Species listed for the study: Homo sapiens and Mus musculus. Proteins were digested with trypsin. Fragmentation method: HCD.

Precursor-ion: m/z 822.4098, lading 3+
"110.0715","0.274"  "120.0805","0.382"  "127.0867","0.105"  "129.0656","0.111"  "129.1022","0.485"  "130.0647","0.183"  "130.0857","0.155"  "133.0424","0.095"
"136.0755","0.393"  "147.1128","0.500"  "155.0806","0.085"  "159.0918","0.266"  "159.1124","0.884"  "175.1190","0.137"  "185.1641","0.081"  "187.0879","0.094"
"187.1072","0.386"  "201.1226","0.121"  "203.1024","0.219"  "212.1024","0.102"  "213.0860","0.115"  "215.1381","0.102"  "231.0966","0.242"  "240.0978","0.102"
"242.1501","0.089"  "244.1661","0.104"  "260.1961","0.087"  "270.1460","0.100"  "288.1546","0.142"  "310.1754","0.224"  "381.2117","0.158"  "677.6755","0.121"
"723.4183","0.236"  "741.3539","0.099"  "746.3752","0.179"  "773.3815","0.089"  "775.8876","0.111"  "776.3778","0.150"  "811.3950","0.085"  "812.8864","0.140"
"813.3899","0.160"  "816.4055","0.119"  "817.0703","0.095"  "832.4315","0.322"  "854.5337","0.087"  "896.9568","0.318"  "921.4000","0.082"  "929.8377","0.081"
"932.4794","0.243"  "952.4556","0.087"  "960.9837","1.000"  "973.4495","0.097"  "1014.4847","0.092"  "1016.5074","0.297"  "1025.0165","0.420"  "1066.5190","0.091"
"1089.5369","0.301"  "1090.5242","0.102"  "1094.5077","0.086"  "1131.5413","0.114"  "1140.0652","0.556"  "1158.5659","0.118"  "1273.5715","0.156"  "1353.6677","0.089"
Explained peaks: 129.07 [internal GA] | 129.10 [y1-H2O+] | 130.09 [y1-NH3+] | 136.08 [immonium Y] | 147.11 [y1+] | 159.11 [a2+] | 187.11 [b2+] | 201.12 [internal VT] | 203.10 [internal TE-CO] | 213.09 [internal TE-H2O] | 231.10 [internal TE] | 270.15 [b3-H2O+] | 288.15 [b3+] | 310.18 [y2+] | 381.21 [y3+] | 775.89 [y13++] | 816.41 [parent-H2O+++] | 832.43 [y14++] | 896.96 [y15++] | 932.48 [y16++] | 960.98 [y17++] | 1016.51 [y18-NH3++] | 1025.02 [y18++] | 1089.54 [y19++] | 1131.54 [y20-NH3++] | 1140.07 [y20++]
Top hit: SVTEQGAELSNEERNLLS(+27.99)VAYK
ID confidence: 45%
Other contenders: SVTEQGAELS(+27.99)NEERNLLSVAYK (40%)